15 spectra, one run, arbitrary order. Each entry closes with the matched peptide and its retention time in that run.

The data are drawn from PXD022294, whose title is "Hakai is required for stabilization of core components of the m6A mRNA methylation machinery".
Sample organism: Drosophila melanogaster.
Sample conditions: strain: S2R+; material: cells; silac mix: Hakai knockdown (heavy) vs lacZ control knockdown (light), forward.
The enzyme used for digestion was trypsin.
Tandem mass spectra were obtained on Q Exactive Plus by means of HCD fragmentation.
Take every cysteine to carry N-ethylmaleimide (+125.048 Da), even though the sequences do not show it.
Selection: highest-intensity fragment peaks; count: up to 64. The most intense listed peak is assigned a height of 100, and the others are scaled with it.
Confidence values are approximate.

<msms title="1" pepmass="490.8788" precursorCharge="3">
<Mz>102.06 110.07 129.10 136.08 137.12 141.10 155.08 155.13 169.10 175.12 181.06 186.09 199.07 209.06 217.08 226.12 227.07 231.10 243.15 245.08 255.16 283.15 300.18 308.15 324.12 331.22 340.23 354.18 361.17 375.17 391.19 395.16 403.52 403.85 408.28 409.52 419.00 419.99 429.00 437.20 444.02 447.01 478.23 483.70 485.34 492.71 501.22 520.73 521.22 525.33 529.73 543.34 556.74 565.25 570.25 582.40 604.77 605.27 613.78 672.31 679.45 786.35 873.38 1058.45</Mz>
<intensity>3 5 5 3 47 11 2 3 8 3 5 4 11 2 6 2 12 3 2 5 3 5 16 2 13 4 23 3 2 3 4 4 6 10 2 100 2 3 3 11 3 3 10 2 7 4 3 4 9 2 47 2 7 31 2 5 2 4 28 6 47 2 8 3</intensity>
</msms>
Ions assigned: a1+ (102.06); immonium H (110.07); y1+ (175.12); a2+ (217.08); int. PAG (226.12); b2-H2O+ (227.07); b2+ (245.08); y5++ (308.15); b3-H2O+ (324.12); int. PAGQ (354.18); y3+ (391.19); b4-H2O+ (395.16); y12+++ (409.52); y8++ (437.20); y4+ (478.23); y9-NH3++ (492.71); y9++ (501.22); y10-H2O++ (520.73); y10-NH3++ (521.22); y10++ (529.73); y11-NH3++ (556.74); y11++ (565.25); y12-H2O++ (604.77); y12-NH3++ (605.27); y12++ (613.78); y6+ (672.31); y7+ (786.35); y8+ (873.38); y10+ (1058.45)
Suggested sequence: EDPAGQSNGHSSER (prob. 99%)
RT: 9.6 min

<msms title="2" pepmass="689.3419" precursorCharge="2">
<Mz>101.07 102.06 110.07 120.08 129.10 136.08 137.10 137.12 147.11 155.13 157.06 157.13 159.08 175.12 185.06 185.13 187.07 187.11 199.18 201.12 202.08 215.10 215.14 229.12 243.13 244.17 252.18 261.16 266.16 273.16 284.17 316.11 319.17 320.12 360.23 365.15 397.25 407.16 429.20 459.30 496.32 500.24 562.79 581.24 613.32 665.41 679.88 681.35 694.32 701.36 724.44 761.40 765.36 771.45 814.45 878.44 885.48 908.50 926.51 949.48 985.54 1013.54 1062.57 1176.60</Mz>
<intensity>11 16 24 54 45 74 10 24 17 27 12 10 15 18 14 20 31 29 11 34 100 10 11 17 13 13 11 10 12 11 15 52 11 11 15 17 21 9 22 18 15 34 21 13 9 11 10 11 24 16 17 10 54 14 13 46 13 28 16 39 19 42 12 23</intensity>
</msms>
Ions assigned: immonium E (102.06); a2+ (159.08); y1+ (175.12); b2+ (187.07); b3+ (316.11); y3+ (319.17); b4+ (429.20); b5+ (500.24); y5+ (581.24); b6+ (613.32); y6+ (694.32); y7+ (765.36); y8-CH4SO+ (814.45); y8+ (878.44); y9-CH4SO+ (885.48); y9+ (949.48); y10+ (1062.57)
Suggested sequence: DAELAIALM[Oxidation]DGSR (prob. 99%)
RT: 97.2 min

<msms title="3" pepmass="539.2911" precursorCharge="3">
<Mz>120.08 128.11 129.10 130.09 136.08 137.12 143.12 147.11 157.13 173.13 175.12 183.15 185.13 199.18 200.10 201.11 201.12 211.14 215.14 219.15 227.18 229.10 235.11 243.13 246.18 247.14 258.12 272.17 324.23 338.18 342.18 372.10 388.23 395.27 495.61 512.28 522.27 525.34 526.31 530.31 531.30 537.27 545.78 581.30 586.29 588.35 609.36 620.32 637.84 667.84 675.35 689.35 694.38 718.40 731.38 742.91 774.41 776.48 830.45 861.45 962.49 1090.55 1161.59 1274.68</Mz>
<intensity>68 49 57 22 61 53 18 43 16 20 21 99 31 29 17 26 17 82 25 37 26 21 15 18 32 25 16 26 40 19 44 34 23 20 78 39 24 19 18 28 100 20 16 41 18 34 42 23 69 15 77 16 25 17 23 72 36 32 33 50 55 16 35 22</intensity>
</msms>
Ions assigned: y1-H2O+ (129.10); y1-NH3+ (130.09); immonium Y (136.08); y1+ (147.11); a2+ (201.11); b2+ (229.10); y2+ (246.18); int. PIL (324.23); y5++ (338.18); b3+ (342.18); int. PILA (395.27); y13+++ (495.61); y4+ (512.28); b5+ (526.31); y9-NH3++ (537.27); y9++ (545.78); y10++ (581.30); y11++ (637.84); y5+ (675.35); y12++ (694.38); y13++ (742.91); y6+ (774.41); y7+ (861.45); y8+ (962.49); y9+ (1090.55); y10+ (1161.59); y11+ (1274.68)
Suggested sequence: MPILAQTSVYHEVK (prob. 99%)
RT: 79.2 min

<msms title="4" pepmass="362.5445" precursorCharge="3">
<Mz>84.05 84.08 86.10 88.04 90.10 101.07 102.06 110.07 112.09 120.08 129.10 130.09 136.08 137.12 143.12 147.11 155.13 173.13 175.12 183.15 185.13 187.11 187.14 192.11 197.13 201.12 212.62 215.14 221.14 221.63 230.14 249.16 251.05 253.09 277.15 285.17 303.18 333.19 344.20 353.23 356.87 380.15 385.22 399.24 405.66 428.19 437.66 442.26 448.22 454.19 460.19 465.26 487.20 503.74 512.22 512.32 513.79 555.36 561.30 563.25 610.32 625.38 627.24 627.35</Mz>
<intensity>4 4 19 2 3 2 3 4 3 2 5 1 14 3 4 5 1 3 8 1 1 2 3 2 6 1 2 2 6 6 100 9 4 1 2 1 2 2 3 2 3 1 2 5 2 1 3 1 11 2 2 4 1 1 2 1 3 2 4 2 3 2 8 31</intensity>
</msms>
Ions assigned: immonium E-H2O (84.05); immonium L/I (86.10); immonium D (88.04); immonium Q (101.07); immonium E (102.06); immonium R-NH3 (112.09); y1+ (175.12); y3-NH3++ (221.63); y3++ (230.14); int. QR (285.17); y5++ (344.20); prec-NH3+++ (356.87); b3+ (399.24); y3-NH3+ (442.26); y7++ (465.26); b4+ (512.32); b5-NH3+ (610.32); b5+ (627.35)
Suggested sequence: RLELDQRR (prob. 98%)
RT: 19.0 min

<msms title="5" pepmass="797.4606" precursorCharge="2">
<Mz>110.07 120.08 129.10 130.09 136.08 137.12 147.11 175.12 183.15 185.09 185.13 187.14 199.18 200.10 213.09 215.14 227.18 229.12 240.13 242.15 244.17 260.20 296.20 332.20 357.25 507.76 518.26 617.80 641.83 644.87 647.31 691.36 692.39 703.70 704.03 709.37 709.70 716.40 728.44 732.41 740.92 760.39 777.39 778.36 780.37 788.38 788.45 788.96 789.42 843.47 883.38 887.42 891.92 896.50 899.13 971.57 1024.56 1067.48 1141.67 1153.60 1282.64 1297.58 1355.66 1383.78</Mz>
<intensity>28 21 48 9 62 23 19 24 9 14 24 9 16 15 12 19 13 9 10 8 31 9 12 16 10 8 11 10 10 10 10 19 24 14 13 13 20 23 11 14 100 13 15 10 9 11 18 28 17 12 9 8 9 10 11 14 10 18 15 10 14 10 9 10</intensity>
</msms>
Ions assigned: y1+ (175.12); a2+ (183.15); int. AGL (242.15); y13++ (692.39); y6+ (728.44); y14-NH3++ (732.41); y14++ (740.92); prec-H2O++ (788.45); prec-H2O++ M+1 (788.96); y7+ (843.47); y8+ (971.57); y10+ (1141.67); y13+ (1383.78)
Suggested sequence: IPGNAGLKDQIQALR (prob. 99%)
RT: 75.5 min

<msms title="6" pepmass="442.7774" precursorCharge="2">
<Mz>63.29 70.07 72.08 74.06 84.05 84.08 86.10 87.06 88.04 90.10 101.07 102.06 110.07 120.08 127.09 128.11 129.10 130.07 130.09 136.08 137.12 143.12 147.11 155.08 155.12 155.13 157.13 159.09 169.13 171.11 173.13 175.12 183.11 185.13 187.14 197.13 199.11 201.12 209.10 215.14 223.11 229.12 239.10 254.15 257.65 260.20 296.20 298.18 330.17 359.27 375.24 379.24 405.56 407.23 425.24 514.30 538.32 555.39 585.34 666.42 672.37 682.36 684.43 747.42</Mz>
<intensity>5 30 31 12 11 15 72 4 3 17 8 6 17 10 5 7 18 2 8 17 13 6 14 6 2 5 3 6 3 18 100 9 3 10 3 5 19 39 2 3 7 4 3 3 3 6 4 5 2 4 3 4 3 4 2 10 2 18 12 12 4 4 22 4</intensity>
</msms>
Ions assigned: immonium P (70.07); immonium V (72.08); a1+ (74.06); immonium E-H2O (84.05); immonium K-NH3 (84.08); immonium L/I (86.10); immonium E (102.06); y1-H2O+ (129.10); y1-NH3+ (130.09); y1+ (147.11); int. PV-CO (169.13); a2+ (173.13); b2-H2O+ (183.11); int. PV (197.13); b2+ (201.12); int. VE (229.12); y2+ (260.20); int. PVV (296.20); b3+ (330.17); y3+ (359.27); int. VEPV (425.24); y5+ (555.39); y6-H2O+ (666.42); y6+ (684.43)
Suggested sequence: TVEPVVIK (prob. 98%)
RT: 50.4 min

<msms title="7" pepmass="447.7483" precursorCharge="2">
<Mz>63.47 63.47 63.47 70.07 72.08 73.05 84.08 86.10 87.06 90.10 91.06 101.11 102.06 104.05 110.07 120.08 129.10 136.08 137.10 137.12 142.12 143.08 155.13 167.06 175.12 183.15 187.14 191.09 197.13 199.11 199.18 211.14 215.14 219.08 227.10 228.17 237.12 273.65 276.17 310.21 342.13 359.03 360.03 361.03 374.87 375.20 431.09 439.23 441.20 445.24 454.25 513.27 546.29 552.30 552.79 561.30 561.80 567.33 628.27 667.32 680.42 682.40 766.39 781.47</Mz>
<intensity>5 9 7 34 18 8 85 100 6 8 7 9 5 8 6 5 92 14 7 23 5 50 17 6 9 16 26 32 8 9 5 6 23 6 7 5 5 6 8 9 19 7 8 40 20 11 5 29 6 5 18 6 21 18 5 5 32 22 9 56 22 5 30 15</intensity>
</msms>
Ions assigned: immonium V (72.08); immonium K-NH3 (84.08); a1+ (101.11); immonium M (104.05); immonium F (120.08); y1+ (175.12); b2-NH3+ (211.14); b2+ (228.17); b4-NH3++ (237.12); prec-NH3++ (439.23); y4+ (552.30); y5+ (667.32); y6+ (766.39)
Suggested sequence: KVDFVMR (prob. 98%)
RT: 42.7 min

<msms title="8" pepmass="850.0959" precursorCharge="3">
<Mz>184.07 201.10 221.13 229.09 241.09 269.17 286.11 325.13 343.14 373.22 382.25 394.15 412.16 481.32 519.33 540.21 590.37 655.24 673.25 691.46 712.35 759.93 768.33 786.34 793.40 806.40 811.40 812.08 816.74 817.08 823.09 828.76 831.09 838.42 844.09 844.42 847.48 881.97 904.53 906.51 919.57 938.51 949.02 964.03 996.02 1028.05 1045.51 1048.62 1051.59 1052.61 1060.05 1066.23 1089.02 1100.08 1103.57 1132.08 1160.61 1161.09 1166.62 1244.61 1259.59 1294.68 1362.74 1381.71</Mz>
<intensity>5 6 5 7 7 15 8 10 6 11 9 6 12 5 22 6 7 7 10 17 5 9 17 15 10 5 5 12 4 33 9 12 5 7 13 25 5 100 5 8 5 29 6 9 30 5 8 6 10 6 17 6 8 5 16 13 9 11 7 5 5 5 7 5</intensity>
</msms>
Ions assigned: a4+ (201.10); b4+ (229.09); b5+ (286.11); b6-H2O+ (325.13); b6+ (343.14); int. PFK (373.22); b7-H2O+ (412.16); y4+ (519.33); b8-H2O+ (540.21); y5+ (590.37); b9-H2O+ (655.24); b9+ (673.25); int. PM[Oxidation]RPVD (712.35); y13++ (759.93); b10-H2O+ (768.33); b10+ (786.34); y23+++ (812.08); prec-CH4SO+++ (828.76); y24+++ (831.09); prec-H2O+++ (844.09); prec-NH3+++ (844.42); y15++ (881.97); y8+ (904.53); y16-CH4SO++ (906.51); y16++ (938.51); y17-CH4SO++ (964.03); y17++ (996.02); y18-CH4SO++ (1028.05); y9+ (1051.59); y18++ (1060.05); y20-CH4SO++ (1100.08); y19++ (1103.57); y20++ (1132.08); y10+ (1166.62); y12+ (1362.74)
Suggested sequence: GGGGGGSQDLPM[Oxidation]RPVDFSNLAPFKK (prob. 99%)
RT: 99.2 min

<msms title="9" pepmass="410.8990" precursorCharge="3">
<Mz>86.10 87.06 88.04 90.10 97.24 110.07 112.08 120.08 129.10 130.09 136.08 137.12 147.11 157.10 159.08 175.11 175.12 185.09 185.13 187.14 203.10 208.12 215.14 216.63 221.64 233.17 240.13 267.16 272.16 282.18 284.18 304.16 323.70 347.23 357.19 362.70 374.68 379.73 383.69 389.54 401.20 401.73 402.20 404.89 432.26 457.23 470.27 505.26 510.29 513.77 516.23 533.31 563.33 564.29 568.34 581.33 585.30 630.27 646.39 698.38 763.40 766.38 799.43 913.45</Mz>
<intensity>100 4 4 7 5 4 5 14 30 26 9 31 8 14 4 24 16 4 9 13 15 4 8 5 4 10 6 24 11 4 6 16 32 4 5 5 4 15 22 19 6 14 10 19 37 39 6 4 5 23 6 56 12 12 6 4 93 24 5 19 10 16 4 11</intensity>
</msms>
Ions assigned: immonium L/I (86.10); immonium D (88.04); y1+ (175.12); int. IT-CO (187.14); y3-NH3++ (208.12); int. IT (215.14); y3++ (216.63); y4++ (267.16); y2+ (304.16); y5++ (323.70); b3+ (357.19); prec-H2O+++ (404.89); y3+ (432.26); b4+ (470.27); y4+ (533.31); b5+ (585.30); y5+ (646.39); b6+ (698.38); b7+ (799.43)
Suggested sequence: ARELDITKER (prob. 99%)
RT: 26.0 min

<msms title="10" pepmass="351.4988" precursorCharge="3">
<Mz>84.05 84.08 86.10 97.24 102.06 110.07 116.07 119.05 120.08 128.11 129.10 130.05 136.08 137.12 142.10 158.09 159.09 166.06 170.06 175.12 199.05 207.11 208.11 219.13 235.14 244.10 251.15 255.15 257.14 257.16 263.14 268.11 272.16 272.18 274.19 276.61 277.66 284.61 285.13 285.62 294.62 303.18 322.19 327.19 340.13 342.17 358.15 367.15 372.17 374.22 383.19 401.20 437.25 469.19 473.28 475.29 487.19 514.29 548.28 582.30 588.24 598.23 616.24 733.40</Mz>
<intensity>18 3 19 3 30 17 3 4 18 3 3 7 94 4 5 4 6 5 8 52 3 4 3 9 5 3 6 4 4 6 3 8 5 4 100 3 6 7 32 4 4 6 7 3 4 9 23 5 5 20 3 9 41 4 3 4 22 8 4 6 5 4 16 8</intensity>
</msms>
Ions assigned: immonium E-H2O (84.05); immonium E (102.06); immonium H (110.07); immonium F (120.08); immonium Y (136.08); y1-NH3+ (158.09); y1+ (175.12); y3++ (219.13); int. YV-CO (235.14); b4++ (244.10); a2+ (257.14); y2-NH3+ (257.16); int. YV (263.14); y2+ (274.19); b2+ (285.13); int. HSD (340.13); b3+ (372.17); y3+ (437.25); b4-H2O+ (469.19); b4+ (487.19); y4-H2O+ (548.28); a5+ (588.24); b5-H2O+ (598.23); b5+ (616.24)
Suggested sequence: FHSDEYVR (prob. 99%)
Probably mixed in: ALHPYVAQR (3+, m/z 352.20): y2+ (303.18); b3+ (322.19); y3+ (374.22); y4+ (473.28); b5+ (582.30); y6+ (733.40)
RT: 26.6 min

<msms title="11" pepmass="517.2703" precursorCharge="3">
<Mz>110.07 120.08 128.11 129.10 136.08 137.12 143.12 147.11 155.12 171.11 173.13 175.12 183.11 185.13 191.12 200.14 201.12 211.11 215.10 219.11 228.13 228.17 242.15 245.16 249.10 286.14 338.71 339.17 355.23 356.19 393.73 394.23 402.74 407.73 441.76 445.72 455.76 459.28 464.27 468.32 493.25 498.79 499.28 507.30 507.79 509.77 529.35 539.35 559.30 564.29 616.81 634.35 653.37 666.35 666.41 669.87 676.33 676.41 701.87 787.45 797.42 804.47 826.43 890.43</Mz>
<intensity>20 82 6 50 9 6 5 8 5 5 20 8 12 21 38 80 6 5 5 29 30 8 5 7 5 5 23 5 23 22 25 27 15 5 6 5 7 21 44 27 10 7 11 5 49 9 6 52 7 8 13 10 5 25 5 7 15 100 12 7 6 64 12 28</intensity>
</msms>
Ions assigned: immonium F (120.08); y1-H2O+ (129.10); y1+ (147.11); a2+ (191.12); b2+ (219.11); int. AVD (286.14); y7++ (445.72); y8++ (509.77); y9++ (559.30); y10++ (616.81); y11-CH4SO++ (634.35); y11++ (666.35); y12-CH4SO++ (669.87); y12++ (701.87); y7-CH4SO+ (826.43); y7+ (890.43)
Suggested sequence: FAVDVKPEEIQM[Oxidation]K (prob. 99%)
RT: 70.3 min

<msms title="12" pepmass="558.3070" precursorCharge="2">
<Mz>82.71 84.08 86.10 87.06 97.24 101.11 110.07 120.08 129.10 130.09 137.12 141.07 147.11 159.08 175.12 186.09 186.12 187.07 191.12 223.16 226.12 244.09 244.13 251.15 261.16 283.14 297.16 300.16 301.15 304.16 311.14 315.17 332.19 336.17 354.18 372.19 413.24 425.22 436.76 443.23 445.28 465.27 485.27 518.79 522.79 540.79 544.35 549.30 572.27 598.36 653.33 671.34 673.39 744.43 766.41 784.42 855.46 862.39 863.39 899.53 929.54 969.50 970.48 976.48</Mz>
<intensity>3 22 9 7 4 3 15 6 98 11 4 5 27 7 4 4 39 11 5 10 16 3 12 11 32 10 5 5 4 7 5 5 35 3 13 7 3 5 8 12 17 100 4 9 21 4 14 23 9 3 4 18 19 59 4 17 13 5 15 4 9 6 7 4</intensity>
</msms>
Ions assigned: immonium K-NH3 (84.08); immonium L/I (86.10); immonium N (87.06); immonium K (101.11); y1-H2O+ (129.10); y1-NH3+ (130.09); y1+ (147.11); a2+ (159.08); int. AN (186.09); int. GK (186.12); b2+ (187.07); b3+ (244.09); y2-NH3+ (244.13); y2+ (261.16); int. AEV (300.16); int. DGK (301.15); y3-NH3+ (315.17); y3+ (332.19); b4-H2O+ (354.18); b4+ (372.19); int. AEVI (413.24); b5-H2O+ (425.22); y8++ (436.76); b5+ (443.23); y4+ (445.28); y9++ (465.27); y10++ (522.79); y5+ (544.35); prec-H2O++ (549.30); b6+ (572.27); b7-H2O+ (653.33); b7+ (671.34); y6+ (673.39); y7+ (744.43); b8-H2O+ (766.41); b8+ (784.42); b9+ (855.46); y9+ (929.54); b10+ (969.50)
Suggested sequence: ADGKAEVIANK (prob. 99%)
RT: 16.2 min

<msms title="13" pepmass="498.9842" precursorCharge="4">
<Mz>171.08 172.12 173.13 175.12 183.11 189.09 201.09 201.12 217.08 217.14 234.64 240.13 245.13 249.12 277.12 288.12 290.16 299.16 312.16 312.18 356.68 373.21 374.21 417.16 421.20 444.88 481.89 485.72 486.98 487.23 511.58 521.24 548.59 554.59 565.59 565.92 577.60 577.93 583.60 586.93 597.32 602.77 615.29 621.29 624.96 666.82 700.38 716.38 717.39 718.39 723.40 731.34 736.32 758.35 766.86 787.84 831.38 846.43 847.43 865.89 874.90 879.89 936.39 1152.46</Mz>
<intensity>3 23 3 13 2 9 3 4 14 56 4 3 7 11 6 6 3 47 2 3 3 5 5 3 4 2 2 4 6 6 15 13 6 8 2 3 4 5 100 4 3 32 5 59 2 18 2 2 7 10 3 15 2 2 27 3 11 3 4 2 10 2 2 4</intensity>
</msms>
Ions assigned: int. LS-CO (173.13); y1+ (175.12); int. LS-H2O (183.11); int. SE-CO (189.09); int. EA (201.09); int. LS (201.12); int. SE (217.08); a2+ (217.14); y3++ (234.64); b2+ (245.13); int. SEA (288.12); y4-H2O++ (290.16); y4++ (299.16); y2+ (312.18); y5++ (356.68); int. SEAE (417.16); y6++ (421.20); y10+++ (444.88); y7++ (485.72); y12+++ (511.58); y8++ (521.24); y13+++ (554.59); y14+++ (583.60); y4+ (597.32); y9++ (602.77); y15+++ (621.29); y10++ (666.82); y11++ (731.34); y12-NH3++ (758.35); y12++ (766.86); y13++ (831.38); y14-H2O++ (865.89); y14++ (874.90)
Suggested sequence: MLSEAEKYAEEDERHR (prob. 99%)
RT: 46.3 min

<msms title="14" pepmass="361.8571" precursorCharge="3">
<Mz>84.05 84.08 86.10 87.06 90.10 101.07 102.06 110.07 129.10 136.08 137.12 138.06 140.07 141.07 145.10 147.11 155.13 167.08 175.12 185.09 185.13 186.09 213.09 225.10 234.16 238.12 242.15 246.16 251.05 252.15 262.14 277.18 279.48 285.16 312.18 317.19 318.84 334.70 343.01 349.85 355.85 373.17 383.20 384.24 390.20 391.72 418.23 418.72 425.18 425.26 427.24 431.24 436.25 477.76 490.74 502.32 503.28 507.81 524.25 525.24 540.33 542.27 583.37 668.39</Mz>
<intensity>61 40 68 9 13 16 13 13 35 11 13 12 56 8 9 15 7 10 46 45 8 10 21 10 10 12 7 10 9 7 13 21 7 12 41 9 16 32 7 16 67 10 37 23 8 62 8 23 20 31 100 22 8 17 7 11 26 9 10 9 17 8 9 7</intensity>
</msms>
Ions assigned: immonium E-H2O (84.05); immonium K-NH3 (84.08); immonium L/I (86.10); immonium N (87.06); a1+ (102.06); immonium H (110.07); y1+ (175.12); int. AN (186.09); b2-H2O+ (213.09); y4++ (277.18); y7+++ (285.16); y2+ (312.18); y8+++ (318.84); y5++ (334.70); prec-H2O+++ (355.85); y6-NH3++ (383.20); y6++ (391.72); y7-H2O++ (418.23); y7-NH3++ (418.72); y3+ (425.26); y7++ (427.24); y8++ (477.76); y5+ (668.39)
Suggested sequence: ETANDKIHR (prob. 99%)
RT: 9.8 min

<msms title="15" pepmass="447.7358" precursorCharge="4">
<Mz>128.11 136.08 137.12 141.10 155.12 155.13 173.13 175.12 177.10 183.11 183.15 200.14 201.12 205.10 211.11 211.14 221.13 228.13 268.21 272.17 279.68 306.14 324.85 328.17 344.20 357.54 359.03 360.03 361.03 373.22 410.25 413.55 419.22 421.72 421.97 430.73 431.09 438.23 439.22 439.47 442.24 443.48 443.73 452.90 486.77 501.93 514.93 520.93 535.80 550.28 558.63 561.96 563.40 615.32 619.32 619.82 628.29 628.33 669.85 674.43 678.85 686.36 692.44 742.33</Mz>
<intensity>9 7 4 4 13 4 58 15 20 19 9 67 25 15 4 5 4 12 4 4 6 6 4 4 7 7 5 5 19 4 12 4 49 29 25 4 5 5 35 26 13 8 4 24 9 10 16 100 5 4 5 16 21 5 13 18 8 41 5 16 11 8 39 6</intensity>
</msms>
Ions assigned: y1+ (175.12); int. GF-CO (177.10); a2+ (200.14); int. GF (205.10); b2-NH3+ (211.11); b2+ (228.13); y4++ (279.68); int. GFT (306.14); y7+++ (324.85); y5++ (344.20); y10+++ (419.22); prec-NH3++++ (443.48); prec-NH3++++ M+1 (443.73); y11+++ (452.90); y7++ (486.77); y12+++ (501.93); y13+++ (520.93); y14+++ (558.63); y10-H2O++ (619.32); y10-NH3++ (619.82); y10++ (628.33); y11-H2O++ (669.85); y11++ (678.85)
Suggested sequence: NLGFTPADREENIRR (prob. 99%)
RT: 50.8 min